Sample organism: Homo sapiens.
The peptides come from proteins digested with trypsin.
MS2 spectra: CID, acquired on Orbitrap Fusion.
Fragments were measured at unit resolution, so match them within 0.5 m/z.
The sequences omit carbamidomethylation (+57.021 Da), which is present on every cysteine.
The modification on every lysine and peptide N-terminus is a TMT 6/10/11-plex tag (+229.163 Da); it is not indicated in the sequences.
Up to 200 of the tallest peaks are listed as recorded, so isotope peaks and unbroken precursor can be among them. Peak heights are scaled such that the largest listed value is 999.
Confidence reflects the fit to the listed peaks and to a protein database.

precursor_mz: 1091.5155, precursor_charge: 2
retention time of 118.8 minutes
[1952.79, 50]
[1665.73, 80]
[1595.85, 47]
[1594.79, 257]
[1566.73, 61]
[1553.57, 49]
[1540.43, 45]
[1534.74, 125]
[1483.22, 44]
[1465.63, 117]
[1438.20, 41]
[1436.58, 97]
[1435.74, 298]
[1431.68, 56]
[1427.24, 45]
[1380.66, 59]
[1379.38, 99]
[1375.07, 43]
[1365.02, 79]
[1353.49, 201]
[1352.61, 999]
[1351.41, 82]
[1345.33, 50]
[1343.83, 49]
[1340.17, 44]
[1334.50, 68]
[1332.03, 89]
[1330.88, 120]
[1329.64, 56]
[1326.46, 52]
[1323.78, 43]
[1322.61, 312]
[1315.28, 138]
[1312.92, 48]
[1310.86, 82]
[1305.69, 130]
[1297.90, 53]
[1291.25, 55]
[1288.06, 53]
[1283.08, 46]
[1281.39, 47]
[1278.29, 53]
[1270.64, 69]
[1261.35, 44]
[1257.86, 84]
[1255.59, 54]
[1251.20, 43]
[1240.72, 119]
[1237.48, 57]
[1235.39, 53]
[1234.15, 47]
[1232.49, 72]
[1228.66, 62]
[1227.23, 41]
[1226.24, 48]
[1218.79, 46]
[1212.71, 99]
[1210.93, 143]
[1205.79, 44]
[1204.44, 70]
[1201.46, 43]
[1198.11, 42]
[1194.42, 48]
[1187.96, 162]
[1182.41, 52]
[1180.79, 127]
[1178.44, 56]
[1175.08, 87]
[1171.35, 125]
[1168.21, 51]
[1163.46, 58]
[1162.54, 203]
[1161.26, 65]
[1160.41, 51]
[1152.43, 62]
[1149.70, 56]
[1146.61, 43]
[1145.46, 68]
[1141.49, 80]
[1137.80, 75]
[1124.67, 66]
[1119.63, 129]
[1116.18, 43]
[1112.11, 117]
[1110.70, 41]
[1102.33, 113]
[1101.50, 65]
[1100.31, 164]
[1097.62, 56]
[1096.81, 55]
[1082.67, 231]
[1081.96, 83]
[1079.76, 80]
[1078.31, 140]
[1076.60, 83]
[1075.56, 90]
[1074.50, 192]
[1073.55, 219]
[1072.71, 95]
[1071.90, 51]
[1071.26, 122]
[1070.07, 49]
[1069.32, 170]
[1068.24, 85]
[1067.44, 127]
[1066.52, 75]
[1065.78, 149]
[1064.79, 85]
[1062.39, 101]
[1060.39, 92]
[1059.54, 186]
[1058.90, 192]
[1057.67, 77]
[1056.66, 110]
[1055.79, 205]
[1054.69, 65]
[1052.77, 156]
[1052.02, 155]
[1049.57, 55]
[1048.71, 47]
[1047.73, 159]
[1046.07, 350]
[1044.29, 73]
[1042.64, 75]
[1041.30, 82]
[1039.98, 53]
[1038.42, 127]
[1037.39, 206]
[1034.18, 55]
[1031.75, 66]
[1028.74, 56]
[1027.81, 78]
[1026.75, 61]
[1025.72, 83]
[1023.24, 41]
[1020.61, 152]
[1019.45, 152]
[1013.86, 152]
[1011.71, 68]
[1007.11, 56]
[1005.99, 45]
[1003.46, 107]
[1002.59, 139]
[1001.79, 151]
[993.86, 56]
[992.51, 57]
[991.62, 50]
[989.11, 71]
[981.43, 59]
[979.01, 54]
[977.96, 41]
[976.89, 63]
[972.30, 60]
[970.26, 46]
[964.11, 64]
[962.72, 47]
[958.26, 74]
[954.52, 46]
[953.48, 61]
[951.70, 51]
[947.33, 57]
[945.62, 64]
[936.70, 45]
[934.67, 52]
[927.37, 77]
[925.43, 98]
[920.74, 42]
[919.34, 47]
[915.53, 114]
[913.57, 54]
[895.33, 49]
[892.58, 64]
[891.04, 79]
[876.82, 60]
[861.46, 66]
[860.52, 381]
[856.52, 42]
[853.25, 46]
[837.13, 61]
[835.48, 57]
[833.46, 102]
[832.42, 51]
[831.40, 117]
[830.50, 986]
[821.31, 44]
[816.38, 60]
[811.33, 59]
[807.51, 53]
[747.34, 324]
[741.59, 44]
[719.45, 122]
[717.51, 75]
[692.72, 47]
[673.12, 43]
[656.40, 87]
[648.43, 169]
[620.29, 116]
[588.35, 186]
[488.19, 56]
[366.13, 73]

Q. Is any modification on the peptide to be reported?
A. No.

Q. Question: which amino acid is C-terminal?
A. Arginine (R).

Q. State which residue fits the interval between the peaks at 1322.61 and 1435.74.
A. Gap 113.13: leucine or isoleucine (L/I), residue mass 113.08.

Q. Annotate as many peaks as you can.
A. 588.35 = y6, 717.51 = y7, 830.50 = y8, 945.62 = y9, 1322.61 = y12, 1435.74 = y13, 1534.74 = y14, 648.43 = b5, 747.34 = b6, 860.52 = b7, 1020.61 = b8, 1237.48 = b10, 1352.61 = b11, 1465.63 = b12, 1594.79 = b13, 1665.73 = b14, 1334.50 = b11-H2O, 620.29 = a5, 719.45 = a6, 992.51 = a8, 1162.54 = y11 or b9-H2O, 1082.67 = precursor-H2O^2+, 831.40 = y8 isotope, 861.46 = b7 isotope, 1323.78 = y12 isotope, 1353.49 = b11 isotope, 1436.58 = y13 isotope, 1595.85 = b13 isotope

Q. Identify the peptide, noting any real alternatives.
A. GGGSCVLCCGDLEATALGR
Posterior probability: 99%

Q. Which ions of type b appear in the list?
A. b5, b6, b7, b8, b10, b11, b12, b13 and b14.

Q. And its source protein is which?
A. E3 ubiquitin-protein ligase ZNF598 (ZNF598, Q86UK7), residues 25 to 43.

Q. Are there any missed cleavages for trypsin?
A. None were missed.

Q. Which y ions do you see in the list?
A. y6, y7, y8, y9, y12, y13 and y14.